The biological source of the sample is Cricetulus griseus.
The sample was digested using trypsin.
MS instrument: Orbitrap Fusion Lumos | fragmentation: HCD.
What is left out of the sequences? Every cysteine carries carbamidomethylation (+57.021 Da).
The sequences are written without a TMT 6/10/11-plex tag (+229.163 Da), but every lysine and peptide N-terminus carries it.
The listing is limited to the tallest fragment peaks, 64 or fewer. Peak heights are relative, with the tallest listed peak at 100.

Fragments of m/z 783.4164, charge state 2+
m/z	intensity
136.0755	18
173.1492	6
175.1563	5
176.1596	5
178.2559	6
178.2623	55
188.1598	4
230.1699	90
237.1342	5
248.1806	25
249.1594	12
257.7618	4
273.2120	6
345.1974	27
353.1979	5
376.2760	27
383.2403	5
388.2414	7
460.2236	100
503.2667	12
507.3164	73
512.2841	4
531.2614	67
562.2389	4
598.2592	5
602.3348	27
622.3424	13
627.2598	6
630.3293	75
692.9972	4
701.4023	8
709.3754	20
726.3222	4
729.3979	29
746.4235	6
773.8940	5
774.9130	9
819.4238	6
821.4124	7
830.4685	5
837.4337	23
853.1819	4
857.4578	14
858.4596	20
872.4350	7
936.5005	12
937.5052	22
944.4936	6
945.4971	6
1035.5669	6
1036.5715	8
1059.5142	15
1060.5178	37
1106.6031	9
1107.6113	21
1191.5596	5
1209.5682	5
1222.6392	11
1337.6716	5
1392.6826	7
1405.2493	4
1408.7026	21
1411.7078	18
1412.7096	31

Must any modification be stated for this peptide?
No modifications to list.

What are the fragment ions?
| m/z | ion |
|---|---|
| 230.1699 | tag ion |
| 345.1974 | b1 |
| 376.2760 | y1 |
| 460.2236 | b2 |
| 503.2667 | a3 |
| 507.3164 | y2 |
| 531.2614 | b3 |
| 602.3348 | a4 |
| 622.3424 | y3 |
| 630.3293 | b4 |
| 701.4023 | a5 |
| 709.3754 | y4 |
| 729.3979 | b5 |
| 819.4238 | y5-18 |
| 837.4337 | y5 |
| 857.4578 | b6 |
| 936.5005 | y6 |
| 944.4936 | b7 |
| 945.4971 | b7+i |
| 1035.5669 | y7 |
| 1059.5142 | b8 |
| 1106.6031 | y8 |

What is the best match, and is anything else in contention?
DDAVVQSDMK
Chance of being right: 0.99

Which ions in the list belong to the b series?
b1, b2, b3, b4, b5, b6, b7 and b8.